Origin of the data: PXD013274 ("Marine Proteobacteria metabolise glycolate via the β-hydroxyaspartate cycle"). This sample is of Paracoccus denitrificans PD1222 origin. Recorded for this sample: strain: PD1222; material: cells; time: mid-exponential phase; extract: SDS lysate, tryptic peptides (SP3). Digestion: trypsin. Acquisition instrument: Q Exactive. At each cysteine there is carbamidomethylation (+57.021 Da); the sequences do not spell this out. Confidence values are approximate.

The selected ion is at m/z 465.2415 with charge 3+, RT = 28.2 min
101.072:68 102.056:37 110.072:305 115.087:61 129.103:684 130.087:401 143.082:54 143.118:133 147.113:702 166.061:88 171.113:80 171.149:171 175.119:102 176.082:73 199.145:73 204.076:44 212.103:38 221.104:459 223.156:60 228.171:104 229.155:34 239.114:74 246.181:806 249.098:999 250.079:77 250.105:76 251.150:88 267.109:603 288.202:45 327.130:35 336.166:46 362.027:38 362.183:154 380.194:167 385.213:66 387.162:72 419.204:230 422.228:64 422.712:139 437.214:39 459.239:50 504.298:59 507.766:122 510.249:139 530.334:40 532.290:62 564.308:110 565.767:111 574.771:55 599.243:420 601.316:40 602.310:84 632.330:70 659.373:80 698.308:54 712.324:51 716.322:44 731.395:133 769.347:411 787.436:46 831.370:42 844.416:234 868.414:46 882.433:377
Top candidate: EHLGLPDRDDVK (confidence 99%)
Mods: none | Chemical formula: C59H96N18O21 | Precursor mass error: +2.1 ppm | Backbone bonds with an ion: 7 of 11 | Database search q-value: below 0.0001 | Protein match: Phosphomethylpyrimidine synthase (thiC, A1B684) | Residues: 466-477 | Organism: Paracoccus denitrificans | Stretches of unproven order: P6-D10
Matched peaks:
a1 102.056
Imm-H 110.072
y1-18 129.103
y1-17 130.087
int. LG-28 143.118
y1 147.113
int. LG 171.113
int. HL-28 223.156
y2-18 228.171
y2-17 229.155
a2 239.114
y2 246.181
b2-18 249.098
int. HL 251.150
b2 267.109
b3-18 362.183
b3 380.194
int. DRD 387.162
b4-18 419.204
y11^3 422.228
y7^2 422.712
b4 437.214
p-18^3 459.239
y9^2 507.766
b5-18 532.290
y10^2 564.308
b10-18^2 565.767
b10^2 574.771
int. PDRDD 599.243
int. PDRDDV 698.308
y7 844.416